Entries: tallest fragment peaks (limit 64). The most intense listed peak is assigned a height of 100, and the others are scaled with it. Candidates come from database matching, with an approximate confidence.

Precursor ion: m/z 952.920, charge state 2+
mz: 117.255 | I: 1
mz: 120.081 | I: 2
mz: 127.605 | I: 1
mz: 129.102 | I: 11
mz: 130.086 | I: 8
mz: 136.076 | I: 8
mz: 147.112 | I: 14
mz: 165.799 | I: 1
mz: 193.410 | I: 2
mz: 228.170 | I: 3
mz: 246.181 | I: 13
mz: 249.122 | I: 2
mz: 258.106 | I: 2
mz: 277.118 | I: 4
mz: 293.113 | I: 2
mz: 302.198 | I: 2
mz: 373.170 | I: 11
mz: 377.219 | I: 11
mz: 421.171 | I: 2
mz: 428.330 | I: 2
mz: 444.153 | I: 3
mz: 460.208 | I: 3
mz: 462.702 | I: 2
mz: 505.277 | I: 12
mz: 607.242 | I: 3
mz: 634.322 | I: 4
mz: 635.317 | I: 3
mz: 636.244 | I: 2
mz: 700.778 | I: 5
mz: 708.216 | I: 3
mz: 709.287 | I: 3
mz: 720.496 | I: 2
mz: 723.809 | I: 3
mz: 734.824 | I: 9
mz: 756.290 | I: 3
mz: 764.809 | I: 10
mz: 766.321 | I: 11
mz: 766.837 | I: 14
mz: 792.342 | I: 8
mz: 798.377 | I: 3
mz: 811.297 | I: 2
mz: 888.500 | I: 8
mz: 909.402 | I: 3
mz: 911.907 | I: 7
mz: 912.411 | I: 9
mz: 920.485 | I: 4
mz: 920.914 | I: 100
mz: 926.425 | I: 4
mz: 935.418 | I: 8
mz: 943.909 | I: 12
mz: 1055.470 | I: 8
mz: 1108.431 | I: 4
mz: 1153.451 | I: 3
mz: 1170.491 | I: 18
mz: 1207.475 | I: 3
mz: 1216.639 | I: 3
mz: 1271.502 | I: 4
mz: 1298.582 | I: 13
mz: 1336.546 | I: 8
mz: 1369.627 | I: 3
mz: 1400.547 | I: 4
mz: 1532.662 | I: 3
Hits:
* SGLDSM(+15.99)KDEEYEQMVK, very strong
Modified residues: oxidation on M6 | Chemical formula: C78H125N19O32S2 | Theoretical neutral mass: 1903.8179 Da | Explained intensity: 74% | Bond coverage: 13 of 15 | Taxon: Homo sapiens | Neutral mass: 1903.825 Da | Order not fixed by the main ion series: G2-D4
Fragment assignments: 147.112 -> y1 | 246.181 -> y2 | 377.219 -> y3 | 505.277 -> y4 | 634.322 -> y5 | 926.425 -> y7 | 1055.470 -> y8 | 1170.491 -> y9 | 1298.582 -> y10 | 1532.662 -> y12 | 766.837 -> y12++ | 909.402 -> y15++ | 373.170 -> b4 | 460.208 -> b5 | 607.242 -> b6 | 1108.431 -> b10 | 1271.502 -> b11 | 1400.547 -> b12 | 700.778 -> b12++ | 764.809 -> b13++ | 129.102 -> y1-H2O | 130.086 -> y1-NH3 | 228.170 -> y2-H2O | 1153.451 -> y9-NH3 | 1336.546 -> b12-CH4SO | 756.290 -> b13-NH3++ | 920.914 -> precursor-CH4SO++ | 943.909 -> precursor-H2O++ | 258.106 -> int EQ | 293.113 -> int EY | 421.171 -> int YEQ | 136.076 -> imm. Y

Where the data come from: The sample analysed here came from Homo sapiens. Fragment ions were generated by HCD.